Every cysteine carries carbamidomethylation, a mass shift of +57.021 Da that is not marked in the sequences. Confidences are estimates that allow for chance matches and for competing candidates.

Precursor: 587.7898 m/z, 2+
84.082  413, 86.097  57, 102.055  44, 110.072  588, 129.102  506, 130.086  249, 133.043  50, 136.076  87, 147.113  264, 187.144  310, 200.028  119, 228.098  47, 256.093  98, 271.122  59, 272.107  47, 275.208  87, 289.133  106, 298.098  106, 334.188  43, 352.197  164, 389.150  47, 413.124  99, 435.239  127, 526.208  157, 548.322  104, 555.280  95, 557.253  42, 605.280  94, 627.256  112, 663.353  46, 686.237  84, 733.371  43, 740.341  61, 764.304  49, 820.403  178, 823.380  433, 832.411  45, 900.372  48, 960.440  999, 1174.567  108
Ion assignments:
84.08,imm(K-17)
86.10,imm(L/I)
110.07,imm(H)
129.10,y1-18
130.09,y1-17
133.04,imm(C(cam))
147.11,y1
187.14,a2
275.21,y2
289.13,CK internal
298.10,HC internal
334.19,b3-18
352.20,b3
389.15,CDI internal
413.12,HCD internal
435.24,y3
526.21,LHCD internal
548.32,y4
627.26,b5
663.35,y5
740.34,b6
823.38,y6
900.37,b7
960.44,y7
1174.57,parent
Ranking:
1. TLHCDICKK [99%]
Modified residues: only the fixed ones; Error: +1.4 ppm; Matched intensity: 82%; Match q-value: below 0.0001; Order not fixed by the main ion series: T1-L2

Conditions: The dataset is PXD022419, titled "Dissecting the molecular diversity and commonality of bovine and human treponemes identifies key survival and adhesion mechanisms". Sample details: organism: Treponema phagedenis; material: cell pellet. Proteolysis was carried out with trypsin. Acquisition instrument: Q Exactive.